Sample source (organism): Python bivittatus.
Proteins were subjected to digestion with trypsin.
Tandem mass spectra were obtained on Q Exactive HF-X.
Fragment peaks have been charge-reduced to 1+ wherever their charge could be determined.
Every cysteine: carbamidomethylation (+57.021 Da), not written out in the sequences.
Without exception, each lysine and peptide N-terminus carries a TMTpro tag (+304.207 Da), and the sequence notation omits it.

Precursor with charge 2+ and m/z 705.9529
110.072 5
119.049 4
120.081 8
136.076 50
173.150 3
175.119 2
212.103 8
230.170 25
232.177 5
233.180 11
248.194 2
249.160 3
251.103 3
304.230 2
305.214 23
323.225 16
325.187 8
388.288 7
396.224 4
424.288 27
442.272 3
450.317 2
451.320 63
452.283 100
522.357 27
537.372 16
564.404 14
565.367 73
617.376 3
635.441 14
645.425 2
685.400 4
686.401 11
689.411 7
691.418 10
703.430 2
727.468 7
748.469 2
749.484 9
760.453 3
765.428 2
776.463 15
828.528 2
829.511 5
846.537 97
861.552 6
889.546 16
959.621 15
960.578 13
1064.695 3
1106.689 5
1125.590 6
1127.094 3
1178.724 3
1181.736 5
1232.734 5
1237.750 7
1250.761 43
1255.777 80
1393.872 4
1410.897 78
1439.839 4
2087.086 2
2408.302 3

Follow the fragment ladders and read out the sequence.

The 2+ precursor ion, m/z 705.9529, has neutral mass 1409.891 Da.

y ladder as read from the C-terminus, with water plus a proton (19.018) as the base:
y1 451.320: +432.302 = K(+304.21)
y2 522.357: +71.037 = A
y3 635.441: +113.084 = L/I
y4 749.484: +114.043 = N
y5 846.537: +97.053 = P
y6 959.621: +113.084 = L/I
Subtract the last y ion from the whole peptide (MH+): 451.28 = F with the terminal +304.21

Start at 1.007 (a proton) and follow the b series from the N-terminus:
b1 452.283: +451.276 = F with the terminal +304.21
b2 565.367: +113.084 = L/I
b4 776.463: +211.096 = a mass that would fit N + P
b5 889.546: +113.083 = L/I
b6 960.578: +71.032 = A
Last b ion to whole peptide (MH+, less water): 432.31 = K(+304.21)

Match: FLPNLAK, calculated mass 1409.889 Da. Caveat: nothing in these steps tells L from I.

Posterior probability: 99%
Peak assignments:
120.081  Imm-F
212.103  internal PN
305.214  whole tag
325.187  internal LPN
396.224  internal PNLA
424.288  a1
451.320  y1
452.283  b1
522.357  y2
537.372  a2
565.367  b2
635.441  y3
748.469  a4
749.484  y4
776.463  b4
829.511  y5-NH3
846.537  y5
861.552  a5
889.546  b5
959.621  y6
960.578  b6
1410.897  precursor